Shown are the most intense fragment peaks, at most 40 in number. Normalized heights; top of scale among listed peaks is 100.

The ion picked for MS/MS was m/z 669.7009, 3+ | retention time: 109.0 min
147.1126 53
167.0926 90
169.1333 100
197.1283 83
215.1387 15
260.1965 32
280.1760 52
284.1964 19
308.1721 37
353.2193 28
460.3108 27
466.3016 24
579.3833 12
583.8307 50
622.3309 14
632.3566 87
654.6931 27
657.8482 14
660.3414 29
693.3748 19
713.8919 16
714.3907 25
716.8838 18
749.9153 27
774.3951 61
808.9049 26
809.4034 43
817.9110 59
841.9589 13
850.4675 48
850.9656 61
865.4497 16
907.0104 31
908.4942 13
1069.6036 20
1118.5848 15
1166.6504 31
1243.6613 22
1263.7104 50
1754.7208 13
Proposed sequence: H(cam)LQLAIRGDEELDSLIK (leaning); alternatively (cam)-HLQLAIRGDEELDSLIK (doubtful)
Same sequence; the site is what is uncertain.
Annotation (first sequence): 147.1126 -> y1; 167.0926 -> a1; 260.1965 -> y2; 280.1760 -> a2; 308.1721 -> b2; 460.3108 -> y4; 660.3414 -> b11²⁺; 716.8838 -> b12²⁺; 774.3951 -> b13²⁺; 808.9049 -> b14-H2O²⁺; 809.4034 -> b14-NH3²⁺; 817.9110 -> b14²⁺; 841.9589 -> y15-NH3²⁺; 850.4675 -> y15²⁺; 850.9656 -> y15²⁺ 13C; 865.4497 -> b15-H2O²⁺; 907.0104 -> y16²⁺

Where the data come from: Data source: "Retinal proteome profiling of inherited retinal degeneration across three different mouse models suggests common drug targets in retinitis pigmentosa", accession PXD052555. Species: Mus musculus. Conditions of this sample: material: retina; genotype: wild type; health: healthy; time: postnatal day 38; setting: dark rearing to postnatal day 28, then cyclic light rearing for 9 days; sex: female. Proteolysis: trypsin. Setup: Q Exactive, HCD.